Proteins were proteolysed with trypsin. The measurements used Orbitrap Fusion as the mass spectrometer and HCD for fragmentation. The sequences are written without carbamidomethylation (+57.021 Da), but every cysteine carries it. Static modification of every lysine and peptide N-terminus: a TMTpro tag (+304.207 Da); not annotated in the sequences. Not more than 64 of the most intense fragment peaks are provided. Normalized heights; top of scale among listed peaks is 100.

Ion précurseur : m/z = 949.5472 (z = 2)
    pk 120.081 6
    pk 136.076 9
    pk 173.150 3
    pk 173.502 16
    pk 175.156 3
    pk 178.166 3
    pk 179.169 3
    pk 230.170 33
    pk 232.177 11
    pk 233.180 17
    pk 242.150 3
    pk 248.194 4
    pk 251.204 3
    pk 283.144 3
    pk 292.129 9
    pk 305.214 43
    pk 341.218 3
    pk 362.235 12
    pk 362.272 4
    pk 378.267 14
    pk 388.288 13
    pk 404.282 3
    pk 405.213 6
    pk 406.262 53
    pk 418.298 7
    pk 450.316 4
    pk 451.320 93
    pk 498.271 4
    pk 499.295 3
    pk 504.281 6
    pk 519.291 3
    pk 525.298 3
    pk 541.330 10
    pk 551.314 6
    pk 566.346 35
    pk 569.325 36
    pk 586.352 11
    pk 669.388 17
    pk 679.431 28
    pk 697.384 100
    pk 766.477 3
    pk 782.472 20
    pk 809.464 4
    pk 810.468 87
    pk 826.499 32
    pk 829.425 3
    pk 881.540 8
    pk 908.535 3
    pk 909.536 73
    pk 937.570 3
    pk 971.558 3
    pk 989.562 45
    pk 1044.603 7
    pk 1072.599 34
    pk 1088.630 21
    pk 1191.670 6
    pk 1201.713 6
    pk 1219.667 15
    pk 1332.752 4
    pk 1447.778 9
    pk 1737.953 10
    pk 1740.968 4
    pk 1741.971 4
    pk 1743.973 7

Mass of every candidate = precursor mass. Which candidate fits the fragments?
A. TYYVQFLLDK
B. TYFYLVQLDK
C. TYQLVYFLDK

C
The b and y ion matches total 8 for A, 8 for B and 16 for C.

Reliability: 0.99
Ion assignments: 120.08: immonium F | 136.08: immonium Y | 242.15: int QL | 292.13: int YQ | 305.21: cleaved tag | 341.22: int QLV | 378.27: a1 | 405.21: int YQL | 406.26: b1 | 451.32: y1 | 504.28: int YQLV | 541.33: a2 | 551.31: b2-H2O | 566.35: y2 | 569.33: b2 | 669.39: a3 | 679.43: y3 | 697.38: b3 | 782.47: a4 | 810.47: b4 | 826.50: y4 | 881.54: a5 | 909.54: b5 | 971.56: y5-H2O | 989.56: y5 | 1044.60: a6 | 1072.60: b6 | 1088.63: y6 | 1191.67: a7 | 1201.71: y7 | 1219.67: b7 | 1332.75: b8 | 1447.78: b9